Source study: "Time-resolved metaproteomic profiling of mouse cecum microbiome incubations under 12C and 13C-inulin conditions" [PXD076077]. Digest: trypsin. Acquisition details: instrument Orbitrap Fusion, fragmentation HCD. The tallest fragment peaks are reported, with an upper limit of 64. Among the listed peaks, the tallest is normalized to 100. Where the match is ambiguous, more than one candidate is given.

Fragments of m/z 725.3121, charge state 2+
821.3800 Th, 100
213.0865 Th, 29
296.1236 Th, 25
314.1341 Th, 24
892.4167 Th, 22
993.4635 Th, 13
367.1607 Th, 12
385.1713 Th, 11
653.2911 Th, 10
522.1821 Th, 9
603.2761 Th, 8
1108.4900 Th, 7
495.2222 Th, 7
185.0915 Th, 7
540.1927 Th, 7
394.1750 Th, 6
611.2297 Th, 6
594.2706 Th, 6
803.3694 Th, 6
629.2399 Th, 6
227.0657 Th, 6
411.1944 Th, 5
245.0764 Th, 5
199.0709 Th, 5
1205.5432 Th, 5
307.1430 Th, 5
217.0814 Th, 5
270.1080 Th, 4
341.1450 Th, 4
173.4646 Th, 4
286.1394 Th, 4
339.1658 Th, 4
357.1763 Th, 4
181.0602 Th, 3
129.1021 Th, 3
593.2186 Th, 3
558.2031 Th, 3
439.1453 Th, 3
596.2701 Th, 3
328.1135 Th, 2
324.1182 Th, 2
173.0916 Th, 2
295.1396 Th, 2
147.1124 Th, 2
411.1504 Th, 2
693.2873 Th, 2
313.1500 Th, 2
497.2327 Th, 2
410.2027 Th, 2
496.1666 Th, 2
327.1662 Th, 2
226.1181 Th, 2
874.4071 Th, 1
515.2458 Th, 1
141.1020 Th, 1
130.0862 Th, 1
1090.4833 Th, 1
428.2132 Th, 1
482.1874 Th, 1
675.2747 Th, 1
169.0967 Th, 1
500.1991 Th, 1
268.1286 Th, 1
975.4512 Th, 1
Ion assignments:
* 147.1124 = y1
* 307.1430 = y2
* 394.1750 = y3
* 495.2222 = y4
* 596.2701 = y5
* 653.2911 = y6
* 821.3800 = y8
* 411.1944 = y8++
* 892.4167 = y9
* 993.4635 = y10
* 497.2327 = y10++
* 1108.4900 = y11
* 1205.5432 = y12
* 603.2761 = y12++
* 245.0764 = b2
* 558.2031 = b5
* 629.2399 = b6
* 129.1021 = y1-H2O
* 130.0862 = y1-NH3
* 803.3694 = y8-H2O
* 874.4071 = y9-H2O
* 975.4512 = y10-H2O
* 1090.4833 = y11-H2O
* 594.2706 = y12-H2O++
* 227.0657 = b2-H2O
* 324.1182 = b3-H2O
* 439.1453 = b4-H2O
* 540.1927 = b5-H2O
* 611.2297 = b6-H2O
* 217.0814 = a2
* 314.1341 = a3
* 141.1020 = internal AP-CO
* 169.0967 = internal AP
* 173.0916 = internal TA
* 185.0915 = internal DP-CO
* 213.0865 = internal DP
* 226.1181 = internal PAG
* 327.1662 = internal PAGT
* 328.1135 = internal DPD
* 385.1713 = internal PDTA
* 428.2132 = internal PAGTT
* 515.2458 = internal PAGTTS
Leading candidate: EDPDTAPAGTTSC(cam)K (confident, 99%)
Mods: carbamidomethylation on C13
Molecular formula: C57H92N16O26S
Explained intensity: 78%
Stretches of unproven order: E1-D2, P7-A8